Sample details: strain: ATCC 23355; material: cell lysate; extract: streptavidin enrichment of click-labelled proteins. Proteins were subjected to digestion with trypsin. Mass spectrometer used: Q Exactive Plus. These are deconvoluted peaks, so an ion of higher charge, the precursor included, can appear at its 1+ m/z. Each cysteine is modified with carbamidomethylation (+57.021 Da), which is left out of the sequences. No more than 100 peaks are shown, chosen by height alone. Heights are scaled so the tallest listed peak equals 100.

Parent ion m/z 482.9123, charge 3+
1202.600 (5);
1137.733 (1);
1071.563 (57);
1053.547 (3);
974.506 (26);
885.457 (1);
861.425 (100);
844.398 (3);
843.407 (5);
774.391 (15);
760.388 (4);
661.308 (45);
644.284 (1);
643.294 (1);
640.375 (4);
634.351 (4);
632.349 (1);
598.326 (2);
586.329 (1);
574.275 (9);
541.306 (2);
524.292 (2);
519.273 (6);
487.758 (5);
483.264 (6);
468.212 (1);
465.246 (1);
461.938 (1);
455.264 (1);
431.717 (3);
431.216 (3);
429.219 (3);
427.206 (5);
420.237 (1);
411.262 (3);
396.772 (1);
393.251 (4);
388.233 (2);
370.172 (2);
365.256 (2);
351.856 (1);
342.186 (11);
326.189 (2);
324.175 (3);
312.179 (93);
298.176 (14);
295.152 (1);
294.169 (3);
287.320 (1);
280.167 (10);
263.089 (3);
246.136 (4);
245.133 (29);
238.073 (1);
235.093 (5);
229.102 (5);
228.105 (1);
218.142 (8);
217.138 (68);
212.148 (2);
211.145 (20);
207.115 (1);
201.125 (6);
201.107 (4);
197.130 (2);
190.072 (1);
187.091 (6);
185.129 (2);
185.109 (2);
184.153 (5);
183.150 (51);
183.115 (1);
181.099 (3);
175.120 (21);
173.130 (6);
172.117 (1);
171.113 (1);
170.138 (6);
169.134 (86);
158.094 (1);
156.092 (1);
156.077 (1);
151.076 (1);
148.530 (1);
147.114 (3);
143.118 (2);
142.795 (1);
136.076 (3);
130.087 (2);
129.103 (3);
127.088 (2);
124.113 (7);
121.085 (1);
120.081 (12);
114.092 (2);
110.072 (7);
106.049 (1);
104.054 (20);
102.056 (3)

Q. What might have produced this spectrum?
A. LMMPISLSFDHR, probability 0.99

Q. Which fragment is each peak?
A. 104.054 (imm M) | 110.072 (imm H) | 120.081 (imm F) | 121.085 (imm F M+1) | 158.094 (y1-NH3) | 173.130 (internal IS-CO) | 175.120 (y1) | 183.115 (internal IS-H2O) | 183.150 (internal PI-CO) | 184.153 (internal PI-CO M+1) | 201.107 (internal MP-CO) | 201.125 (internal IS) | 211.145 (internal PI) | 212.148 (internal PI M+1) | 217.138 (a2) | 218.142 (a2 M+1) | 229.102 (internal MP) | 235.093 (internal MM-CO) | 245.133 (b2) | 246.136 (b2 M+1) | 263.089 (internal MM) | 280.167 (internal PIS-H2O) | 294.169 (y2-H2O) | 295.152 (y2-NH3) | 298.176 (internal PIS) | 312.179 (y2) | 342.186 (internal MPI) | 411.262 (internal PISL) | 427.206 (y3) | 429.219 (internal MPIS) | 431.216 (y7++) | 487.758 (y8++) | 574.275 (y4) | 643.294 (y5-H2O) | 644.284 (y5-NH3) | 661.308 (y5) | 774.391 (y6) | 843.407 (y7-H2O) | 844.398 (y7-NH3) | 861.425 (y7) | 974.506 (y8) | 1053.547 (y9-H2O) | 1071.563 (y9) | 1202.600 (y10)

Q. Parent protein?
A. Acetyltransferase component of pyruvate dehydrogenase complex (aceF, A0A330G8K1), residues 596 to 607 (other genes whose proteins hold it: 2).

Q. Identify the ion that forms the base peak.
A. The signal at m/z 861.425 is annotated y7: the last 7 residues (SLSFDHR), charge 1+.

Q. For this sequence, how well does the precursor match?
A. Using the theoretical m/z of 482.9126, one obtains an error of -0.6 ppm.

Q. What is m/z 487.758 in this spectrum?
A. The ion at m/z 487.758 is y8++, corresponding to the last 8 residues (ISLSFDHR), charge 2+.